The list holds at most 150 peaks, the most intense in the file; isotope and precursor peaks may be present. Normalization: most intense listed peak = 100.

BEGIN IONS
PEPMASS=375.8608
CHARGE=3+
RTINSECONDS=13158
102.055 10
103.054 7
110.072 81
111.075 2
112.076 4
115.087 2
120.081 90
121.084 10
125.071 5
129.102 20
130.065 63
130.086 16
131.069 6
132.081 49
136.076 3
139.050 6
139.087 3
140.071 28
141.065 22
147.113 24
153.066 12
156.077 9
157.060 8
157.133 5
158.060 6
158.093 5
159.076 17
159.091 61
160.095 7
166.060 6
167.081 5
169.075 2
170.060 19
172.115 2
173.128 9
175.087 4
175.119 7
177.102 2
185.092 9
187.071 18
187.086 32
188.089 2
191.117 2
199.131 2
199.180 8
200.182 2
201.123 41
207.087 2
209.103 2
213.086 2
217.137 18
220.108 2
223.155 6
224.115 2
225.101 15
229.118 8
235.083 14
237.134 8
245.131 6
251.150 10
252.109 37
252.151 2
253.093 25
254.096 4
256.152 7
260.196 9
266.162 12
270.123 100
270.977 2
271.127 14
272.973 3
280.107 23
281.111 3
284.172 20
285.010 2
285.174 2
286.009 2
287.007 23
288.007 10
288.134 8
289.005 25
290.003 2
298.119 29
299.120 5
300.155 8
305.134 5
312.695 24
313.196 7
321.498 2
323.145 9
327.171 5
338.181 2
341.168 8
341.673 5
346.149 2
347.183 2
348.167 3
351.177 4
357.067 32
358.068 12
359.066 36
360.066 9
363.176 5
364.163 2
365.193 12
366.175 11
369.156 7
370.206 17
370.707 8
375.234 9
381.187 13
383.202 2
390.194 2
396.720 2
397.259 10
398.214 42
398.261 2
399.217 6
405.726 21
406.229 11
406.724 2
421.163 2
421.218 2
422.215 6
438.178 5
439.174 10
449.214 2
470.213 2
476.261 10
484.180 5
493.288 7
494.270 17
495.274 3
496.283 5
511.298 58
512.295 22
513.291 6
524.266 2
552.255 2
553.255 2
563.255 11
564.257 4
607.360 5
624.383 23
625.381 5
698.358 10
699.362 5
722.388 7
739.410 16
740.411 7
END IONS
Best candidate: EWADILNHK 0.99
Modified residues: none
Precursor mass error: -0.8 ppm
From protein: Dynein axonemal heavy chain 8 (DNAH8, Q96JB1)
Species: Homo sapiens
Neutral mass: 1124.561 Da
Interpreted peaks: 110.07 imm H, 159.09 imm W, 511.30 y4, 398.21 y3, 298.12 b2-H2O, 312.70 y5^2+, 147.11 y1, 624.38 y5, 405.73 y7^2+, 284.17 y2, 129.10 y1-H2O, 494.27 y4-NH3, 370.21 y6^2+, 130.09 y1-NH3, 739.41 y6, 381.19 y3-NH3, 266.16 y2-H2O, 365.19 int. LNH, 406.23 y7^2+ 13C, 102.06 a1, 300.16 int. ADI, 370.71 y6^2+ 13C, 288.13 a2, 369.16 b3-H2O, 493.29 y4-H2O, 256.15 y4^2+, 160.10 imm W 13C, 740.41 y6 13C, 313.20 y5^2+ 13C, 722.39 y6-NH3, 399.22 y3 13C, 484.18 b4-H2O, 299.12 b2-H2O 13C, 625.38 y5 13C, 607.36 y5-NH3, 495.27 y4-NH3 13C, 111.08 imm H 13C, 285.17 y2 13C, 396.72 y7-H2O^2+

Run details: The sample was prepared from Homo sapiens. Recorded for this sample: material: ejaculated spermatozoa. Digestion of the proteins employed trypsin. Fragmented using HCD.